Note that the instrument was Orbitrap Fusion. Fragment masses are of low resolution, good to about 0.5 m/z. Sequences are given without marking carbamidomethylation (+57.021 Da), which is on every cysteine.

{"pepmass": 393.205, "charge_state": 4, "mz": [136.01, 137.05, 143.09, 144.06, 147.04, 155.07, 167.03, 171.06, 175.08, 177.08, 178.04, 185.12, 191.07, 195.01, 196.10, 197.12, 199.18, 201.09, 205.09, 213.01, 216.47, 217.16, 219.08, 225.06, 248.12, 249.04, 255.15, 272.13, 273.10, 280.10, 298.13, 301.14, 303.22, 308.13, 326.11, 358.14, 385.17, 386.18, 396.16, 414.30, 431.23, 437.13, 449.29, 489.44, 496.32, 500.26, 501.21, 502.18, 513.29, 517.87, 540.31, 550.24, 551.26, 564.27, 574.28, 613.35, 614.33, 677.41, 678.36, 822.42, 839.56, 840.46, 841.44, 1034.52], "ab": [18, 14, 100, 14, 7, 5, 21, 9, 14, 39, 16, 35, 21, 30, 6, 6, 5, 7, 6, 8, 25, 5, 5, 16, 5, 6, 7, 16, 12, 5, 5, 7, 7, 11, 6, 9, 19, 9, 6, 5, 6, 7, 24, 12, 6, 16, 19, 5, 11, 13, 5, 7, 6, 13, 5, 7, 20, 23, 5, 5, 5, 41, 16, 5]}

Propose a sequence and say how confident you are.
#1 SMGFIGHYLDQK[Label:13C(6)15N(2)]R[Label:13C(6)15N(4)] 0.99

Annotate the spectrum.
y6 (840.46), y1 (185.12), y3 (449.29), y5 (677.41), y1-H2O (167.03), a2 (191.07), immonium Y (136.01), y3^2 (225.06), y6+i (841.44), y4 (564.27), y8^2 (517.87), y7^2 (489.44), y2-H2O (303.22), b2-H2O (201.09), y3-H2O (431.23), a3 (248.12), y6-H2O (822.42), b2 (219.08), y5+i (678.36), y9^2 (574.28), y8 (1034.52)

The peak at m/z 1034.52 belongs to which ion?
m/z 1034.52 corresponds to y8, i.e. the last 8 residues (GHYLDQKR), charge 1+.

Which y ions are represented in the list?
y1, y3, y4, y5, y6, y7, y8 and y9.

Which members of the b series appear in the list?
b2.